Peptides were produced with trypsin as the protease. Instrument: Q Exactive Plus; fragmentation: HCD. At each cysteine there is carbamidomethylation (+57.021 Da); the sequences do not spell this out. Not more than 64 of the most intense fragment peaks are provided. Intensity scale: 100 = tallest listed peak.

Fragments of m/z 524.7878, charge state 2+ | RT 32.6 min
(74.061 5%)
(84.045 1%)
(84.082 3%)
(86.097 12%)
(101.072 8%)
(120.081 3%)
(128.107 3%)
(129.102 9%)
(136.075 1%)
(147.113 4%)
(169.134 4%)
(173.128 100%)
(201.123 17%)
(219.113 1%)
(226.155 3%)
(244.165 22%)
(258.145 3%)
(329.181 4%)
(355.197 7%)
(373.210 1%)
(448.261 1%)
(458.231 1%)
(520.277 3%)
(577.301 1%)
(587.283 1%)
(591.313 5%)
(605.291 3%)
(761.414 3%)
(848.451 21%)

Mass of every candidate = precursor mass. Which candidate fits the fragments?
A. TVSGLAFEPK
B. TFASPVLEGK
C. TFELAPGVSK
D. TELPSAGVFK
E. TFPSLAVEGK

Best fit: A
Looking at matched b and y ions, we get 8 for A, 1 for B, 1 for C, 1 for D and 1 for E.

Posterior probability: 99%
Identified fragments: 74.061 a1, 84.045 Imm-E-H2O, 84.082 Imm-K-NH3, 86.097 Imm-L/I, 120.081 Imm-F, 129.102 y1-H2O, 147.113 y1, 173.128 a2, 201.123 b2, 219.113 int(AF), 226.155 y2-H2O, 244.165 y2, 258.145 int(SGL), 329.181 int(SGLA), 355.197 y3-H2O, 373.210 y3, 520.277 y4, 591.313 y5, 761.414 y7, 848.451 y8